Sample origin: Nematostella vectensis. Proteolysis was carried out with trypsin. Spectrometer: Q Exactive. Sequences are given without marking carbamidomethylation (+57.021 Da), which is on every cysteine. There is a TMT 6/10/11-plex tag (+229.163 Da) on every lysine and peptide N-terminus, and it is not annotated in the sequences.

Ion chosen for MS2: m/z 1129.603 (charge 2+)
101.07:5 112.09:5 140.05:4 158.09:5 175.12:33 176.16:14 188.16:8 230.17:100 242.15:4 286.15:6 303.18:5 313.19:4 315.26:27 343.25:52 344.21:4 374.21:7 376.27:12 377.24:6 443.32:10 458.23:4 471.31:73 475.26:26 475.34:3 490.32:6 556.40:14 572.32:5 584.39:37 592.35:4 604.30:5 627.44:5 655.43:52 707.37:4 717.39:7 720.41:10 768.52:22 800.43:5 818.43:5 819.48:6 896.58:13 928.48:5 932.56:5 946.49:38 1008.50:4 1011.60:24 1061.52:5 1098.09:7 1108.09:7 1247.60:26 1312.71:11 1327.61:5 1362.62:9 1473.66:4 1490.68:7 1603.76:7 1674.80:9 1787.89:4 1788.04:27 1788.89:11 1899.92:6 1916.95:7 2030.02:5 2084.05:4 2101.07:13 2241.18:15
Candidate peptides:
1) LQLALQDWDQTLETAQR (near certain, 99%)
Modified residues: only the fixed ones
Formula: C96[13C]4H161N26[15N]O32
Intensity explained: 77%
Bonds covered: 16 of 16
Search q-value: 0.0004
From protein: Tetratricopeptide repeat domain 21B (NEMVEDRAFT_v1g80474, A7RGG0)
Position in protein: 212-228
Organism: Nematostella vectensis
Peaks accounted for:
m/z 101.07: imm. Q
m/z 112.09: imm. R-NH3
m/z 158.09: y1-NH3
m/z 175.12: y1
m/z 230.17: cleaved tag
m/z 242.15: int. QL
m/z 286.15: y2-NH3
m/z 303.18: y2
m/z 313.19: int. QLA
m/z 315.26: a1
m/z 343.25: b1
m/z 374.21: y3
m/z 443.32: a2
m/z 458.23: y4-NH3
m/z 471.31: b2
m/z 475.26: y4
m/z 556.40: a3
m/z 584.39: b3
m/z 604.30: y5
m/z 627.44: a4
m/z 655.43: b4
m/z 717.39: y6
m/z 768.52: b5
m/z 800.43: y7-H2O
m/z 818.43: y7
m/z 896.58: b6
m/z 928.48: y8-H2O
m/z 946.49: y8
m/z 1011.60: b7
m/z 1061.52: y9
m/z 1247.60: y10
m/z 1312.71: b9
m/z 1362.62: y11
m/z 1473.66: y12-NH3
m/z 1490.68: y12
m/z 1603.76: y13
m/z 1674.80: y14
m/z 1787.89: y15